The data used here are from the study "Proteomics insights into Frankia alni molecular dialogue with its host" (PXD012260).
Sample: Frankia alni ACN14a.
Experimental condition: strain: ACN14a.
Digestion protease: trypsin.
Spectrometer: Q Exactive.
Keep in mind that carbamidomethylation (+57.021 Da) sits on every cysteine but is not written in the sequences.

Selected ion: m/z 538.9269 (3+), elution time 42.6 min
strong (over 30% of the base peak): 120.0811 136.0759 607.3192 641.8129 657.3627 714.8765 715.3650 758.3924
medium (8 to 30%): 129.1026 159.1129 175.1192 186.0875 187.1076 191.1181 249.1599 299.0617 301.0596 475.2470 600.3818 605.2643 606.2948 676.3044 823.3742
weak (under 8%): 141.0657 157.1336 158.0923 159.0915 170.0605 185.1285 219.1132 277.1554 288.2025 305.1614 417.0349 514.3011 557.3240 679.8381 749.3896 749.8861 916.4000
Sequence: GGAFAFDRADPTSFR
Match probability: 90%
Next best: none
Modifications: none
Chemical formula: C72H103N21O22
Calculated mass: 1613.7587 Da
Mass error: +0.1 ppm
Share of listed intensity explained: 31%
Backbone bonds with an ion: 6 of 14
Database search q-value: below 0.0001
Protein: Tyrosinase (Monophenol monooxygenase) (FRAAL0531, Q0RT95)
Organism: Frankia alni
Precursor neutral mass: 1613.759 Da
Order not shown by the fragments: G1-A3, F6-D7, R8-D10, P11-F14
Fragment ions: immonium F 120.0811 | y11^2+ 641.8129 | y5 607.3192 | y10^2+ 606.2948 | y1 175.1192 | b3 186.0875 | y8^2+ 475.2470 | y2-NH3 305.1614 | a3 158.0923